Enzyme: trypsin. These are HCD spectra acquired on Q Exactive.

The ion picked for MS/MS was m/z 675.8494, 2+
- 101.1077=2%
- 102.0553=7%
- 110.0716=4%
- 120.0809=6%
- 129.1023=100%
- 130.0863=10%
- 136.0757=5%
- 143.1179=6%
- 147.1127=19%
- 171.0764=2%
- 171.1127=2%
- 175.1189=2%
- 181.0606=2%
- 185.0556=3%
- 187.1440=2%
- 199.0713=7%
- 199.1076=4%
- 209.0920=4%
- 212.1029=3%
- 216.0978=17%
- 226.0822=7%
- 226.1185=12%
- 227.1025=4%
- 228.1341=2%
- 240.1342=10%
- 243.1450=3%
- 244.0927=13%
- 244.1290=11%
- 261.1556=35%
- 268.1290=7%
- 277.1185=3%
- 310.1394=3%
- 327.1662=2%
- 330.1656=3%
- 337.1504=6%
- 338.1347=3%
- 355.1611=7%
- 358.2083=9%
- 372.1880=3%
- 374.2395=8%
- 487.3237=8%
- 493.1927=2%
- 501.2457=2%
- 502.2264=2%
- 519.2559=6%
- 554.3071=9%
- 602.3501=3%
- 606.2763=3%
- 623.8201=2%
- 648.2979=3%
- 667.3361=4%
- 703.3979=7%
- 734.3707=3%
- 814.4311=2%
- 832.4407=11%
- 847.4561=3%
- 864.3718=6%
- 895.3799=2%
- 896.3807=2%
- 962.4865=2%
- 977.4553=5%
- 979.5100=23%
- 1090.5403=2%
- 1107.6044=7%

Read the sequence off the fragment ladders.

The precursor is at m/z 675.8494, its charge is 2+, and its neutral mass is 1349.684 Da.

y ladder (C-terminus first), start = water + proton (19.018):
y1 147.1127: +128.0949 = K
y2 261.1556: +114.0429 = N
y3 374.2395: +113.0839 = L/I
y4 487.3237: +113.0842 = L/I
y5 602.3501: +115.0264 = D
y6 703.3979: +101.0478 = T
y7 832.4407: +129.0428 = E
y8 979.5100: +147.0693 = F
y9 1107.6044: +128.0944 = K
Beyond the last y ion, up to the whole peptide (MH+): 243.09 = a gap that may be D + Q, or E + N, or G + W (this step gives no order)

b series (read from the N-terminus; start 1.007, a proton):
b2 244.0927: +243.0854 = a gap that may be D + Q, or E + N, or G + W (this step gives no order)
b3 372.1880: +128.0953 = K
b4 519.2559: +147.0679 = F
b5 648.2979: +129.0420 = E
b7 864.3718: +216.0739 = a gap that may be D + T, or E + S (this step gives no order)
b8 977.4553: +113.0835 = L/I
b9 1090.5403: +113.0850 = L/I
From the last b ion to the whole peptide (MH+ - H2O): 242.14 = a gap that may be E + L/I, or K + N (this step gives no order)

That gives [gap 243.0854]KFETDLLNK; these steps do not settle the rest. L is written for L/I.

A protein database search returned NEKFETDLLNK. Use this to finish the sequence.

243.0854: NE, 243.086 by calculation
Whole peptide: calculated 1349.683 Da, measured 1349.684.

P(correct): 99%
Explained peaks:
- Imm-K, 101.1077
- Imm-E, 102.0553
- Imm-F, 120.0809
- y(1)-H2O, 129.1023
- y(1)-NH3, 130.0863
- y(1), 147.1127
- a(2), 216.0978
- b(2)-H2O, 226.0822
- internal-LN, 228.1341
- y(2)-H2O, 243.1450
- b(2), 244.0927
- y(2)-NH3, 244.1290
- y(2), 261.1556
- internal-FE, 277.1185
- internal-TDL, 330.1656
- b(3)-NH3, 355.1611
- b(3), 372.1880
- y(3), 374.2395
- y(4), 487.3237
- internal-FETD, 493.1927
- b(4)-H2O, 501.2457
- b(4)-NH3, 502.2264
- b(4), 519.2559
- y(9)++, 554.3071
- y(5), 602.3501
- b(5), 648.2979
- precursor-NH3++, 667.3361
- y(6), 703.3979
- y(7)-H2O, 814.4311
- y(7), 832.4407
- b(7), 864.3718
- y(8)-NH3, 962.4865
- b(8), 977.4553
- y(8), 979.5100
- b(9), 1090.5403
- y(9), 1107.6044